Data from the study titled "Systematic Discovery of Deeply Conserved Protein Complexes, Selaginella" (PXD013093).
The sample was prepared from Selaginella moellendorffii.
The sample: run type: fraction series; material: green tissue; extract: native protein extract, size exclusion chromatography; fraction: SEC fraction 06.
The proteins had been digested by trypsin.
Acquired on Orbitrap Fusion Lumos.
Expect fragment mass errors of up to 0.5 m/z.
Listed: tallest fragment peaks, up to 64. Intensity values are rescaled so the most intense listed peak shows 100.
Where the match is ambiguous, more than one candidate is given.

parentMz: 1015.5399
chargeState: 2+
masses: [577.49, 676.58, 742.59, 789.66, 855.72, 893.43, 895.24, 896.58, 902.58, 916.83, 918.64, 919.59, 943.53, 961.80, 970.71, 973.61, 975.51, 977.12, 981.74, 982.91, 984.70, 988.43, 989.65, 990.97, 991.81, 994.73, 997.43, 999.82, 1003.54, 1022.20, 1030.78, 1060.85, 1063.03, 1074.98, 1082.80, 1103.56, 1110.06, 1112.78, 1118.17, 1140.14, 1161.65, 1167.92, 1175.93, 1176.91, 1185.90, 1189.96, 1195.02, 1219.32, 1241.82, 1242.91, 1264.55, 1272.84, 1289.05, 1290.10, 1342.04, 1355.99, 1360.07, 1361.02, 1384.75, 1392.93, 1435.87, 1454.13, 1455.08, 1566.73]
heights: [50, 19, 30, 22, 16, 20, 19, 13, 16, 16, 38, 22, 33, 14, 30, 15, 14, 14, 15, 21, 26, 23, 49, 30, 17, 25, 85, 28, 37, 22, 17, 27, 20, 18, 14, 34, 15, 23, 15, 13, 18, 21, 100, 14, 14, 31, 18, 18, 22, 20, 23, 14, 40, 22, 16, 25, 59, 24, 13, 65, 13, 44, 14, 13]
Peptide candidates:
  IEGEELALDAAELVITSTR [99%]
Modifications: none | Formula: C87H148N22O33 | Mass error: +3.6 ppm | Intensity explained: 44% | Bonds covered: 9 of 18 | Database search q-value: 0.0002 | Order not shown by the fragments: I1-L6, I15-R19
Annotated peaks: 577.49 y5; 676.58 y6; 789.66 y7; 918.64 y8; 989.65 y9; 1060.85 y10; 1175.93 y11; 1289.05 y12; 1360.07 y13; 742.59 b7; 855.72 b8; 970.71 b9; 1112.78 b11; 1241.82 b12; 1454.13 b14; 1342.04 y13-H2O; 1435.87 b14-H2O; 919.59 y8 13C; 1176.91 y11 13C; 1242.91 b12 13C; 1290.10 y12 13C; 1361.02 y13 13C; 1455.08 b14 13C